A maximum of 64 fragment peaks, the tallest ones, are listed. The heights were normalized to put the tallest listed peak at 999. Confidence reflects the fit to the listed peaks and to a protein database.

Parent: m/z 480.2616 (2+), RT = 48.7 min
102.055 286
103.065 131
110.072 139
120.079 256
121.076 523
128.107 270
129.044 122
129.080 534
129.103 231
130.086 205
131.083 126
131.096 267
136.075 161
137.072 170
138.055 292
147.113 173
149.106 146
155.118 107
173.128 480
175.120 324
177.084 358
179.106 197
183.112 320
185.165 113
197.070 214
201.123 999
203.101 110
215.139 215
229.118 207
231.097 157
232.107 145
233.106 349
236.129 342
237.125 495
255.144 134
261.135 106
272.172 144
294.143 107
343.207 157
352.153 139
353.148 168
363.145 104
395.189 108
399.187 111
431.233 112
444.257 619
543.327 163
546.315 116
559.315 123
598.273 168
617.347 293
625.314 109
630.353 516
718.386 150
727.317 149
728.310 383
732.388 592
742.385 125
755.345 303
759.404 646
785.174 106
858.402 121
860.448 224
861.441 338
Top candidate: VTESVTAPR
P(correct): 99%
Modifications: none | Molecular formula: C40H70N12O15 | Calculated mass: 958.5084 Da | Error: +0.3 ppm | Intensity explained: 33% | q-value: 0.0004 | Protein: Eukaryotic translation initiation factor 3 subunit C (LOC112281649, A0A2K1KPT1)
Assigned peaks: immonium E at 102.055; a(2) at 173.128; y(1) at 175.120; b(2)-H2O at 183.112; b(2) at 201.123; y(2)-NH3 at 255.144; y(2) at 272.172; y(3) at 343.207; b(4)-H2O at 399.187; y(4) at 444.257; y(5) at 543.327; y(6) at 630.353; y(7)-NH3 at 742.385; y(7) at 759.404; y(8) at 860.448

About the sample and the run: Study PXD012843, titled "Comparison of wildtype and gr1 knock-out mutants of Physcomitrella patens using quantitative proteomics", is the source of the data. The sample was sourced from Physcomitrium patens. The proteins underwent trypsin digestion. Which instrument and fragmentation? Q Exactive and HCD.